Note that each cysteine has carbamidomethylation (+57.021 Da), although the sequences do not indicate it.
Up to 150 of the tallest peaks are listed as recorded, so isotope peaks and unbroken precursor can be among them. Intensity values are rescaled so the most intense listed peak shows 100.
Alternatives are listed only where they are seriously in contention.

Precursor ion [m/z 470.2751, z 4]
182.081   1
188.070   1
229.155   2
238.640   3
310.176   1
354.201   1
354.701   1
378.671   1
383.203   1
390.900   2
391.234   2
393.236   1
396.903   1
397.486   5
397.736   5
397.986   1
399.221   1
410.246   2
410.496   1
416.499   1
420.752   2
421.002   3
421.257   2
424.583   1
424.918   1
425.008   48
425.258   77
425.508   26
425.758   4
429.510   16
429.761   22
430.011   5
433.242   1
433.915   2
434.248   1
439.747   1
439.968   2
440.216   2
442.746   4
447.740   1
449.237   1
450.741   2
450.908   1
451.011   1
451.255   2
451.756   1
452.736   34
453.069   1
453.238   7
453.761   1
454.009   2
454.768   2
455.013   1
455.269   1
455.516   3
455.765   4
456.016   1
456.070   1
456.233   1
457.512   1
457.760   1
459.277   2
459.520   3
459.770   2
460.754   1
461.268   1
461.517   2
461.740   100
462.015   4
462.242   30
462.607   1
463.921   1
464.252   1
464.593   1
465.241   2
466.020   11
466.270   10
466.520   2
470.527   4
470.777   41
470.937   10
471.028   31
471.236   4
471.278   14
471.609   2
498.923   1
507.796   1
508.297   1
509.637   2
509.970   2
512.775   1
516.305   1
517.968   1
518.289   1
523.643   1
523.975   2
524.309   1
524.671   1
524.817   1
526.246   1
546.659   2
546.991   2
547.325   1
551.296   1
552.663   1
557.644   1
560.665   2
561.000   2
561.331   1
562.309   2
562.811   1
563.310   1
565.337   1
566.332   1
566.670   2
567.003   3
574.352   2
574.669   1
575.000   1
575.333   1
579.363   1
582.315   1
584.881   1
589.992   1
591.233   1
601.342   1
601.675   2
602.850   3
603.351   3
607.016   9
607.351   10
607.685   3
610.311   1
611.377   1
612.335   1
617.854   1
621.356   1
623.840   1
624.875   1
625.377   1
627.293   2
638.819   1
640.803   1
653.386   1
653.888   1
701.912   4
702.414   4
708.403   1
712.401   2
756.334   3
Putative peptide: RYRPGTVALREIRKY - probable
Mass error: -1.9 ppm
Matched intensity: 9%
Bond coverage: 12 of 14
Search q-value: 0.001
Explained peaks: 182.081: y(1) | 238.640: b(3)++ | 310.176: y(2) | 390.900: b(10)+++ | 391.234: b(10)+++ 13C | 433.915: b(11)+++ | 434.248: b(11)+++ 13C | 451.255: b(8)++ | 451.756: b(8)++ 13C | 466.020: parent-NH3++++ | 466.270: parent-NH3++++ 13C | 466.520: parent-NH3++++ 13C2 | 507.796: b(9)++ | 508.297: b(9)++ 13C | 516.305: y(8)-NH3++ | 523.643: b(13)+++ | 523.975: b(13)+++ 13C | 524.309: b(13)+++ 13C2 | 524.817: y(8)++ | 574.352: y(9)++ | 574.669: y(14)+++ | 575.000: y(14)+++ 13C | 575.333: y(14)+++ 13C2 | 579.363: y(4) | 612.335: b(5)-H2O | 624.875: y(10)++ | 625.377: y(10)++ 13C | 653.386: y(11)++ | 653.888: y(11)++ 13C | 701.912: y(12)++ | 702.414: y(12)++ 13C | 708.403: y(5)

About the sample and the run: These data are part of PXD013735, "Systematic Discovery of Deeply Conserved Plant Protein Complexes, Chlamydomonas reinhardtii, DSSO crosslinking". The biological material was derived from Chlamydomonas reinhardtii. Co-fractionation and crosslinking mass spectrometry to discover conserved protein complexes in Chlamydomonas reinhardtii. A native cell extract was separated by size exclusion chromatography. Each fraction was crosslinked with DSSO and digested with trypsin or chymotrypsin, and each digest was run twice. Sample conditions: run type: fraction series; strain: UTEX 90; material: whole-cell native extract; treatment: DSSO crosslinking (0.5 mM, 1 hour); extract: size exclusion chromatography fraction of native extract; fraction: SEC fraction 16. Proteins were proteolysed with chymotrypsin. Data were collected with CID fragmentation on Orbitrap Fusion Lumos.